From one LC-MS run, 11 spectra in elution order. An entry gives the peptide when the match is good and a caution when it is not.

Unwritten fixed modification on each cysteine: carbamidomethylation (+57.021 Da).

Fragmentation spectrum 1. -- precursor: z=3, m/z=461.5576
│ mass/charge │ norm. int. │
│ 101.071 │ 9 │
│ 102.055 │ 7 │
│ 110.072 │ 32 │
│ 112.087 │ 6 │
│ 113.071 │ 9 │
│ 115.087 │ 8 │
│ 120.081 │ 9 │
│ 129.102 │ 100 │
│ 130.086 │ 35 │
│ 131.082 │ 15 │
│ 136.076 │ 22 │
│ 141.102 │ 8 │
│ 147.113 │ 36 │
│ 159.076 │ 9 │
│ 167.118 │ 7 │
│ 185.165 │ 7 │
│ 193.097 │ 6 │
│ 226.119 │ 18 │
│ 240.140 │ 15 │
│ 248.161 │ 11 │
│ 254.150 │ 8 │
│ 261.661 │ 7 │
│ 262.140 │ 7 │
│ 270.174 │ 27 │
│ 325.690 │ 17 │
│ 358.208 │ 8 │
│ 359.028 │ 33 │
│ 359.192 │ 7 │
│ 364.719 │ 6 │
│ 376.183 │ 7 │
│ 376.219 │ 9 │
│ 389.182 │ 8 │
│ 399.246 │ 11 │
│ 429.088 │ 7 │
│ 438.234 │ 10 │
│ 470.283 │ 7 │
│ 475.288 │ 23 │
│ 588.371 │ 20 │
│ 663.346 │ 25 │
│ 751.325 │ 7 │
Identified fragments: y1 +K = 147.113 | b2 +TG = 159.076 | y1-H2O = 129.102 | y1-NH3 = 130.086 | a2 = 131.082 | imm(E) = 102.055 | imm(F) = 120.081
Putative IDs:
#1 TGAESGGWITEFK	0.50
#2 RKNPAM[Oxidation]YENDK via the M+1 peak	0.25
#3 something else	0.25
More than one peptide fits the precursor and some of the fragments.
Neutral mass: 1381.651 Da

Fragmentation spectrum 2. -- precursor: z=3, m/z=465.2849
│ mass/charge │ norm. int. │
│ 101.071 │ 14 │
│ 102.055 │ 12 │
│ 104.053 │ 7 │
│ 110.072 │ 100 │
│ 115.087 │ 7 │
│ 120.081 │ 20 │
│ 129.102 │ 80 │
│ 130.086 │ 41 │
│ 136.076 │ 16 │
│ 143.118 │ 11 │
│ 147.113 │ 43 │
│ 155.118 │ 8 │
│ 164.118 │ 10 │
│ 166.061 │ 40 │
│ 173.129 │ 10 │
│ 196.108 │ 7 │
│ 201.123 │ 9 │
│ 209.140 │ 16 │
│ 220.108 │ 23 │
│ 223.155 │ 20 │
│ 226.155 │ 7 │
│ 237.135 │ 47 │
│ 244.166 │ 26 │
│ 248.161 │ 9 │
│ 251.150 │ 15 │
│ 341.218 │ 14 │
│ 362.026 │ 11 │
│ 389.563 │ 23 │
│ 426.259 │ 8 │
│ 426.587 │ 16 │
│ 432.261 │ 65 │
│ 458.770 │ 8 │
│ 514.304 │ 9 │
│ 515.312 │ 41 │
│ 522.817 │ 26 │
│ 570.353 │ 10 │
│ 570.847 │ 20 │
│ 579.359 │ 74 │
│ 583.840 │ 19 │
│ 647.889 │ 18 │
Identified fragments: y1 +K = 147.113 | y2 +T = 248.161 | y9²⁺ = 522.817 | y10²⁺ +I = 579.359 | y11²⁺ +H = 647.889 | y11³⁺ = 432.261 | b2 +VH = 237.135 | y1-H2O = 129.102 | y1-NH3 = 130.086 | y9-NH3²⁺ = 514.304 | y10-H2O²⁺ = 570.353 | y10-NH3²⁺ = 570.847 | b9-H2O²⁺ = 515.312 | a2 = 209.140 | internal VT-CO = 173.129 | internal VT = 201.123 | internal HI-CO = 223.155 | internal HI = 251.150 | imm(H) = 110.072
Putative IDs:
#1 VHIGRLTRNVTK	0.90
Calculated monoisotopic mass: 1392.8314 Da
Precursor error: +1.1 ppm
Backbone bonds with an ion: 5 of 11
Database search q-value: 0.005
From protein: RNA-binding protein with serine-rich domain 1 (Rnps1, Q99M28)
Taxon: Mus musculus
Neutral mass: 1392.833 Da

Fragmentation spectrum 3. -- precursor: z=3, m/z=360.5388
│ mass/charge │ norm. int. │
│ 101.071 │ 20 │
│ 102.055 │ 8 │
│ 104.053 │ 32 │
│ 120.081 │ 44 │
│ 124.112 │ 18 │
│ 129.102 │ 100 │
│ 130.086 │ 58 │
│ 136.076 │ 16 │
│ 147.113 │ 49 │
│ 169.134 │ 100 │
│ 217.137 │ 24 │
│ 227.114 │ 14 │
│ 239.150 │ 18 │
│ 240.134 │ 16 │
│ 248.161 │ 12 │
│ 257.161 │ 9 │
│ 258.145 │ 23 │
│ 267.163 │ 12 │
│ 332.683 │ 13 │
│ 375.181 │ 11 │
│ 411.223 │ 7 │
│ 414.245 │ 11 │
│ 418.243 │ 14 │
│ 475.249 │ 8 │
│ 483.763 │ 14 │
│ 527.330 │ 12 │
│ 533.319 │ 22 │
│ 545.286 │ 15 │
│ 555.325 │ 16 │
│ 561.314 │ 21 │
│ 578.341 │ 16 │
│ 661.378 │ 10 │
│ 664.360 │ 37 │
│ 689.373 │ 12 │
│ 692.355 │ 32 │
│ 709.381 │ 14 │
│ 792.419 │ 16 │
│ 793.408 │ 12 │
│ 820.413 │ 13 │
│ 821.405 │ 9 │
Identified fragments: y1 +K = 147.113 | y4²⁺ +GFQ = 240.134 | y7²⁺ +SRL = 418.243 | y8²⁺ +M = 483.763 | y1-H2O = 129.102 | y1-NH3 = 130.086 | y2-H2O = 257.161 | y2-NH3 = 258.145 | y8-NH3²⁺ = 475.249 | a2 = 217.137 | internal MSR = 375.181 | internal SRLG = 414.245 | imm(Q) = 101.071 | imm(M) = 104.053 | imm(F) = 120.081
Putative IDs:
#1 LMSRLGFQK	0.90
Calculated monoisotopic mass: 1078.5957 Da
Precursor error: -1.1 ppm
Backbone bonds with an ion: 4 of 8
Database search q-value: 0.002
From protein: Epoxide hydrolase 1 (Ephx1, Q9D379)
Taxon: Mus musculus
Neutral mass: 1078.595 Da

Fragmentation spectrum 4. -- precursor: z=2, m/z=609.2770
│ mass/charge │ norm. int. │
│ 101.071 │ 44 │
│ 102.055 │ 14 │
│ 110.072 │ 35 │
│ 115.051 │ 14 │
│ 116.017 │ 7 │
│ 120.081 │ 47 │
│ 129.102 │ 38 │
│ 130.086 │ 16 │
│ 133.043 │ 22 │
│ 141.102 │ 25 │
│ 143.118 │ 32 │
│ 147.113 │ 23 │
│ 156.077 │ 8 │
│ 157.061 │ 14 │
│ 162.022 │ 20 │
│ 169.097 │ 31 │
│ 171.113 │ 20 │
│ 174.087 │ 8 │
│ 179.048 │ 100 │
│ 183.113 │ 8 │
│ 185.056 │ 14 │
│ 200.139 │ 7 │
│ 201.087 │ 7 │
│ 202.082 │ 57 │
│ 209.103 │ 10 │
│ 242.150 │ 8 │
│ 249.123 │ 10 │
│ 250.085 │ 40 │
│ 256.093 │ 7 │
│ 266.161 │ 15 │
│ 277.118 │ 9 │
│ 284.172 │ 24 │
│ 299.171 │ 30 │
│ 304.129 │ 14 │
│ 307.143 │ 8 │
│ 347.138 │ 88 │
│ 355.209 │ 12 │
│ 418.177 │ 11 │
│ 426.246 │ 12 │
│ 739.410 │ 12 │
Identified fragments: y1 +C = 179.048 | y2 +A = 250.085 | y3 +P = 347.138 | y4 +A = 418.177 | b2 +GL = 171.113 | b3 +Q = 299.171 | a2 = 143.118 | imm(Q) = 101.071 | imm(E) = 102.055 | imm(C(cam)) = 133.043
Putative IDs:
#1 GLQVEGSEAPAC	0.90
Calculated monoisotopic mass: 1216.5394 Da
Precursor error: +0.0 ppm
Backbone bonds with an ion: 6 of 11
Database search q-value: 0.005
From protein: Thimet oligopeptidase (Thop1, Q8C1A5)
Taxon: Mus musculus
Neutral mass: 1216.539 Da

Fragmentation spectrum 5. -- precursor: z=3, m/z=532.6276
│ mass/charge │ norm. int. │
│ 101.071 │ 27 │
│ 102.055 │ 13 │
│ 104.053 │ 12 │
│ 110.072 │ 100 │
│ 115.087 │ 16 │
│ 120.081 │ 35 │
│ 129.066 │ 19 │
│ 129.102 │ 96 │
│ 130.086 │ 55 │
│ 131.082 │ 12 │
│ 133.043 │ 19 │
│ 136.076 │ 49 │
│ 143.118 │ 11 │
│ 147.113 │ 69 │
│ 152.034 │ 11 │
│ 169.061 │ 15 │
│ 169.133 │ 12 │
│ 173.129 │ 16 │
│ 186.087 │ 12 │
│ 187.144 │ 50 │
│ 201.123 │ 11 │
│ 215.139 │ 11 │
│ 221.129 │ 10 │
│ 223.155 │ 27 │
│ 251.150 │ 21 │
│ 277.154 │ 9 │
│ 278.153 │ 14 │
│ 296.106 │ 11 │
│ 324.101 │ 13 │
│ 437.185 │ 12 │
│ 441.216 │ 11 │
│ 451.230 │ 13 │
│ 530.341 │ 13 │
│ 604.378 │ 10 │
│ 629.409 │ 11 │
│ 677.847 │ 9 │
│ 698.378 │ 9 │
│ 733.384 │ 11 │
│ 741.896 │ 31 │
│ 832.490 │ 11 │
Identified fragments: y1 +K = 147.113 | y4 +NRI = 530.341 | y5 +V = 629.409 | y11²⁺ = 698.378 | y12²⁺ +S = 741.896 | b2 +LS = 201.123 | y1-H2O = 129.102 | y1-NH3 = 130.086 | y12-NH3²⁺ = 733.384 | b4-NH3²⁺ = 221.129 | a2 = 173.129 | imm(F) = 120.081 | imm(C(cam)) = 133.043
Putative IDs:
#1 LSTRFTCTVNRIK	0.90
Calculated monoisotopic mass: 1594.8613 Da
Precursor error: -0.2 ppm
Backbone bonds with an ion: 5 of 12
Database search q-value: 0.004
From protein: AP-1 complex subunit gamma-1 (Ap1g1, P22892)
Taxon: Mus musculus
Neutral mass: 1594.861 Da

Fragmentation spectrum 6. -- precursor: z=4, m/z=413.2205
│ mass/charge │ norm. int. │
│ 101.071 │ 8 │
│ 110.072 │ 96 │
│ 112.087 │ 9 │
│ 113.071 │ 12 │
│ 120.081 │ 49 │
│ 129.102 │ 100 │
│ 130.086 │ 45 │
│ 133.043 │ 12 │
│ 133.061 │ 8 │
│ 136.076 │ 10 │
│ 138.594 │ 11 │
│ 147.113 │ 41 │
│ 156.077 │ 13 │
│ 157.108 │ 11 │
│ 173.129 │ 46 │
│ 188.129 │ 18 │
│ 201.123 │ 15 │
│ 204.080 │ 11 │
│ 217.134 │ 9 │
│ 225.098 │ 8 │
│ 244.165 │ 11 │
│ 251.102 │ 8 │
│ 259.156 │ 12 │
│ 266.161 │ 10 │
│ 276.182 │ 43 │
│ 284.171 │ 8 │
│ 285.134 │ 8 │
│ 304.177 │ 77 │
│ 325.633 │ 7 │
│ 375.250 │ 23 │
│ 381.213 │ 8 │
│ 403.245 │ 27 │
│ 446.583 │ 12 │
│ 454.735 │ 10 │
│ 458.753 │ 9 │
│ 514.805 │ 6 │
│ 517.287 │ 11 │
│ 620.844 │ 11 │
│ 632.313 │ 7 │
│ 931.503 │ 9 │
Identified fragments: none made
Putative IDs: none found
Neutral mass: 1648.853 Da

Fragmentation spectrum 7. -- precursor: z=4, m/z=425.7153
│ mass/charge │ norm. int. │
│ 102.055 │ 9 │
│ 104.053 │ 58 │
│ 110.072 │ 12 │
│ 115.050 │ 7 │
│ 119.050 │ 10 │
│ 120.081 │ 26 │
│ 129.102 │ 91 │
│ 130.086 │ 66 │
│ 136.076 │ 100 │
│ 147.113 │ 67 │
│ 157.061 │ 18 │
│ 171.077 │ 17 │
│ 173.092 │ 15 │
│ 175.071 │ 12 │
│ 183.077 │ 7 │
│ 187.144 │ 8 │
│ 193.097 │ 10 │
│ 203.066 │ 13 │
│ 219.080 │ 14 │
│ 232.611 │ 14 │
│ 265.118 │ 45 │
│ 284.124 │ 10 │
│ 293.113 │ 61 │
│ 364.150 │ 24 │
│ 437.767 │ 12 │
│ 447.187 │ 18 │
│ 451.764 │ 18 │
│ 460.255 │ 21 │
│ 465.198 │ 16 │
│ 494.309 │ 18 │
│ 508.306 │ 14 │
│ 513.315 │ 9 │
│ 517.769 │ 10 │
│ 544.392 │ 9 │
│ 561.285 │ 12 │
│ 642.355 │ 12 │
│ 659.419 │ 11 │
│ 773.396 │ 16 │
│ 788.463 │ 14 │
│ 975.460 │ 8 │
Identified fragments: none made
Putative IDs: unidentified
Neutral mass: 1698.832 Da

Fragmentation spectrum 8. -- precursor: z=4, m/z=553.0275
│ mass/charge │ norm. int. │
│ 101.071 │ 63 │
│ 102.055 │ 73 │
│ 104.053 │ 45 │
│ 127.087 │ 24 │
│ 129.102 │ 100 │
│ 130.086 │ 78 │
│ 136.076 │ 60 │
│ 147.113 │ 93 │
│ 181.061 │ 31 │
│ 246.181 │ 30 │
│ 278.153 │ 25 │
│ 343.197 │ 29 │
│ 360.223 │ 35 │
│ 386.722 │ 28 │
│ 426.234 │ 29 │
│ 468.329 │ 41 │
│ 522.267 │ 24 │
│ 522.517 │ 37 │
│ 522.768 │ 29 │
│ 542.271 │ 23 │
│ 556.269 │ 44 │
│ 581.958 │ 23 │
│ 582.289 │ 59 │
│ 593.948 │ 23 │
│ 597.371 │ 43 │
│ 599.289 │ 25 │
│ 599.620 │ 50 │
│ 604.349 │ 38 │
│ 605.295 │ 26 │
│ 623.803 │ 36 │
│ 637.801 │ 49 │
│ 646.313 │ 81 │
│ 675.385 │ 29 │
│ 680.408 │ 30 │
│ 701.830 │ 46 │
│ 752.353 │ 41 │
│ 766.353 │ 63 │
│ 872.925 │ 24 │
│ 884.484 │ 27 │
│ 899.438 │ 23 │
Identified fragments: none made
Putative IDs: no peptide assigned
Neutral mass: 2208.081 Da

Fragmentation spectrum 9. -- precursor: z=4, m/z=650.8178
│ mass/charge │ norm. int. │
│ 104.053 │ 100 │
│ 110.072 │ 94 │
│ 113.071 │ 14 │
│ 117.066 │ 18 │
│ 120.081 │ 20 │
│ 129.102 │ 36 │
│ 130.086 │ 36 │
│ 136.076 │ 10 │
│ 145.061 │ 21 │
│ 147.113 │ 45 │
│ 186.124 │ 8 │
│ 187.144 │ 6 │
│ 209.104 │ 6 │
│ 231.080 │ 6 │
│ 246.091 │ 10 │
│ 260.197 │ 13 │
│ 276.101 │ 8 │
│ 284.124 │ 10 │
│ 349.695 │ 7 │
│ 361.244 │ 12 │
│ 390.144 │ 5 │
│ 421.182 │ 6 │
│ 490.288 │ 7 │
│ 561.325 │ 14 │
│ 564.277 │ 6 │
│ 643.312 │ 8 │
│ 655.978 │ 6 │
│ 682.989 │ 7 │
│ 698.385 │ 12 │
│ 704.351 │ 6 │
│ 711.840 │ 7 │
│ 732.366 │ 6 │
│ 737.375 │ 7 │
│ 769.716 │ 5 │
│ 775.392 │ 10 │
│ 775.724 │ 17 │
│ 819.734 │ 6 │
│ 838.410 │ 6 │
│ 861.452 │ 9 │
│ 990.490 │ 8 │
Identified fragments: none made
Putative IDs: unidentified
Neutral mass: 2599.242 Da

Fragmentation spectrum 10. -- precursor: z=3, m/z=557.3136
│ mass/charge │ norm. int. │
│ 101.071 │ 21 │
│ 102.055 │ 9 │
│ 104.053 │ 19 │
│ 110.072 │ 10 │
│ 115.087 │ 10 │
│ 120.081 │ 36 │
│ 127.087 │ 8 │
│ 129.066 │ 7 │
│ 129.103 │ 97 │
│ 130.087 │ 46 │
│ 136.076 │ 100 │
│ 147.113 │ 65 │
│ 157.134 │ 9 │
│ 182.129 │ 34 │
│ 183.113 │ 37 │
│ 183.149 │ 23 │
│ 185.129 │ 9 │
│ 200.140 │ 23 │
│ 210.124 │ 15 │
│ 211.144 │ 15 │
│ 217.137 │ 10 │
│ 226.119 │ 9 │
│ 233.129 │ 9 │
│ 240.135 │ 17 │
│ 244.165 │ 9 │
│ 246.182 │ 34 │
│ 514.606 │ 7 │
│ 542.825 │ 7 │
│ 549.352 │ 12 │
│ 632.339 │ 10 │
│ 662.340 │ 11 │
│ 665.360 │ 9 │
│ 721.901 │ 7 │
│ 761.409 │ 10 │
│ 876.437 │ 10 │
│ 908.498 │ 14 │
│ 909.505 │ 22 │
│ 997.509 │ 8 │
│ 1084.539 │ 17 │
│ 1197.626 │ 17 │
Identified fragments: y1 +K = 147.113 | y2 +V = 246.182 | y13²⁺ = 665.360 | y14²⁺ +L = 721.901 | y1-H2O = 129.103 | y1-NH3 = 130.087 | b2-H2O = 210.124 | a1 = 101.071 | a2 = 200.140
Putative IDs:
#1 QVLSALRAIAGNDDVK	0.90
Calculated monoisotopic mass: 1668.9159 Da
Precursor error: +1.8 ppm
Backbone bonds with an ion: 4 of 15
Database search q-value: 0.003
From protein: Armadillo repeat-containing protein 6 (Armc6, Q8BNU0)
Taxon: Mus musculus
Neutral mass: 1668.919 Da

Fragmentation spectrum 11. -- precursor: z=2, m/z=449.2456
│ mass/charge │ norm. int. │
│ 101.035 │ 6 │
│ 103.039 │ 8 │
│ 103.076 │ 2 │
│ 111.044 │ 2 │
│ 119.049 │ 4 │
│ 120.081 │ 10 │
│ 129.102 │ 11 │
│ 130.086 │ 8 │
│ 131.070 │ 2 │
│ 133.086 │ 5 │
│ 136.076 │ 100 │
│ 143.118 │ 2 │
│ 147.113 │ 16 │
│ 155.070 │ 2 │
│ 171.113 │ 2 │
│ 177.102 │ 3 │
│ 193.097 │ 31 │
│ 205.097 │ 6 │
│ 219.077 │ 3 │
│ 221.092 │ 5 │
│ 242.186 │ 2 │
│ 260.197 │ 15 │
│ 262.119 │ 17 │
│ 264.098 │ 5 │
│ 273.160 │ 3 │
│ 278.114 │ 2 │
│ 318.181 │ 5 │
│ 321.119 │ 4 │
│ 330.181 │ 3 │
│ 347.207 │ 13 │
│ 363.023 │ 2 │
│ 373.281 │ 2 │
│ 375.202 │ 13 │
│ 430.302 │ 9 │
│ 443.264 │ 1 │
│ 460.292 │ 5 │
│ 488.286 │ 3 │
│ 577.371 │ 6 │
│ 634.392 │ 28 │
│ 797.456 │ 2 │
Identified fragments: none made
Putative IDs: no reliable match
Neutral mass: 896.477 Da

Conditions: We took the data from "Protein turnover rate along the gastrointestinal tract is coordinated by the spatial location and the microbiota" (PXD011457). Sample organism: Mus musculus. Sample conditions: fraction: SAX fraction pH 11. Proteins were digested with trypsin. Fragmentation was carried out by HCD.